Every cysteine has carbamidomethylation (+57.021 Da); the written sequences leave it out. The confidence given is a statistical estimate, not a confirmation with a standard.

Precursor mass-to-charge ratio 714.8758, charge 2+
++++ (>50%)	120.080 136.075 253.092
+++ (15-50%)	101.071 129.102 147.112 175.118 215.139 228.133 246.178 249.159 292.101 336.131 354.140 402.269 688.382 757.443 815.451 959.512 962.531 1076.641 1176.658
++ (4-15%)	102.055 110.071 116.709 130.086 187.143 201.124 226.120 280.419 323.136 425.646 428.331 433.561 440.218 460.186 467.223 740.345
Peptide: DHTLFALNDGVVK
Probability correct: 99%
Alternative assignments: none close
Formula: C64H101N17O20; Bonds covered: 6 of 12; Neutral mass: 1427.737 Da; Residues whose order the peaks leave open: D1-H2, F5-D9, G10-V11
Peaks accounted for: 110.071 [Imm-H], 120.080 [Imm-F], 129.102 [y1-H2O], 130.086 [y1-NH3], 147.112 [y1], 187.143 [int(TL-CO)], 215.139 [int(TL)], 228.133 [int(LN)], 246.178 [y2], 253.092 [b2], 336.131 [b3-H2O], 354.140 [b3], 402.269 [y4], 467.223 [b4], 962.531 [y9], 1176.658 [y11]

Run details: Conditions of this sample: organism: bacterioplankton community (unclassified bacteria); material: seawater, 0.2-3 µm filter fraction (free-living bacteria); setting: coastal North Sea, 1 m depth, spring phytoplankton bloom; time: sampling day 7; time of day: 9 pm (late); fraction: gel slice 19. The digestion used trypsin. Instrument: Q Exactive (fragmentation by HCD).